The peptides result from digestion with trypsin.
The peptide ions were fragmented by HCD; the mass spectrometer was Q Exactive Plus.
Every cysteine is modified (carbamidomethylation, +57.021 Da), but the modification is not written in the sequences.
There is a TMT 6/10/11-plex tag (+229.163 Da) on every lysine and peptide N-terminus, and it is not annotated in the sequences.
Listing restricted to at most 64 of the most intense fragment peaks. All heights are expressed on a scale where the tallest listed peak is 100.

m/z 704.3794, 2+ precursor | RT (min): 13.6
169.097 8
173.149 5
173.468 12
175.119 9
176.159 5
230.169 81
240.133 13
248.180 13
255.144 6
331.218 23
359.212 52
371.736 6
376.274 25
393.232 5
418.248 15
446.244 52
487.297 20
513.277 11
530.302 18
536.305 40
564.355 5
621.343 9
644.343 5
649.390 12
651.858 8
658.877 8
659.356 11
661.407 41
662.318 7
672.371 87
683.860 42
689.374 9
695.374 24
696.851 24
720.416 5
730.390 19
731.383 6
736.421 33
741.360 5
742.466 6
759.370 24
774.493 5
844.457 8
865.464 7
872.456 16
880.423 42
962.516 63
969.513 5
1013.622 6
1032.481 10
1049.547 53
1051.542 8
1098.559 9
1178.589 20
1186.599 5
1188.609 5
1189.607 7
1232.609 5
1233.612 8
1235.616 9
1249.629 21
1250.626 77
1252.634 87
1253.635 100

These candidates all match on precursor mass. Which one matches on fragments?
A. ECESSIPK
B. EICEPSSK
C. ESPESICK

ESPESICK, listed as C.

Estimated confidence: 0.99
Marked peaks:
m/z 230.17: intact tag
m/z 331.22: a1
m/z 359.21: b1
m/z 376.27: y1
m/z 418.25: a2
m/z 446.24: b2
m/z 536.31: y2
m/z 649.39: y3
m/z 695.37: parent-H2O++
m/z 736.42: y4
m/z 741.36: b5-H2O
m/z 759.37: b5
m/z 844.46: a6
m/z 865.46: y5
m/z 872.46: b6
m/z 962.52: y6
m/z 1032.48: b7
m/z 1049.55: y7